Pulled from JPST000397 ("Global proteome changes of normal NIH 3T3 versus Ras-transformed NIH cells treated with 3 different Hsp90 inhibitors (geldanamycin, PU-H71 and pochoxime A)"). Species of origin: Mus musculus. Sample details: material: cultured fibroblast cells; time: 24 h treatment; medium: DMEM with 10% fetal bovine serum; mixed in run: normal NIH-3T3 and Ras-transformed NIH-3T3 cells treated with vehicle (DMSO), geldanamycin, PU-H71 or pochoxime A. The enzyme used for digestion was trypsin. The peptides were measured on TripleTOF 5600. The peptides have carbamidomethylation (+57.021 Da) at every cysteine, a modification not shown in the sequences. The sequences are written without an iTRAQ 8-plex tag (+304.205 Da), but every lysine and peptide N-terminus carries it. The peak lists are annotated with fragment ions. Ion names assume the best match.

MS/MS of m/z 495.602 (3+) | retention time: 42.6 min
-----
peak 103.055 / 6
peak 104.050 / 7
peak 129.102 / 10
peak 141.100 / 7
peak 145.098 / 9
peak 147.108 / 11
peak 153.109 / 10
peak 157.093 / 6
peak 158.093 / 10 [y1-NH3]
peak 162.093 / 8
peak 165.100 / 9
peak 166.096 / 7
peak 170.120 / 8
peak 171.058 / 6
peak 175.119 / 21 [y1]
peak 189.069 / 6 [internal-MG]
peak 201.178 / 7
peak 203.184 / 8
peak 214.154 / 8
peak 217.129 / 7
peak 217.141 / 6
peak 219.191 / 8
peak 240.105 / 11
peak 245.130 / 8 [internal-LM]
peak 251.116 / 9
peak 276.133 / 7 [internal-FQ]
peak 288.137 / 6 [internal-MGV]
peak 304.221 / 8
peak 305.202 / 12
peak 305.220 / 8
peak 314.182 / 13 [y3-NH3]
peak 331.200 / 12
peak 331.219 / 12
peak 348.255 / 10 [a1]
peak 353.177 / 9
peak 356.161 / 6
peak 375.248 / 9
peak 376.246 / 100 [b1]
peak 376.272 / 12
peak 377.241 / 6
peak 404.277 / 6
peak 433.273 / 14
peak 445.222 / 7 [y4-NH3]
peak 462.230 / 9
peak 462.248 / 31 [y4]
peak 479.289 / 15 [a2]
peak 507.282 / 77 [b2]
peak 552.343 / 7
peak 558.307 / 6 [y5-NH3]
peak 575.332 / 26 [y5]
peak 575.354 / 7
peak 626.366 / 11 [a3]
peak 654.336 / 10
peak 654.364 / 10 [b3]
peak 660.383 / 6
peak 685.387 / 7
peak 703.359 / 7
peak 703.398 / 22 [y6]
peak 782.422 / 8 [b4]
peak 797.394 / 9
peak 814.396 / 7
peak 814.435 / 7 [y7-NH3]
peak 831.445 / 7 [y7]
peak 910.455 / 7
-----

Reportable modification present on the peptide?
Nope.

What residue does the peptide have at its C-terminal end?
R, arginine.

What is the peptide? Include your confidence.
#1 AMFQQLMGVR - high, 99%

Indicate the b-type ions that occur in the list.
b1, b2, b3 and b4.

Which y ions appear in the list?
y1, y4, y5, y6 and y7.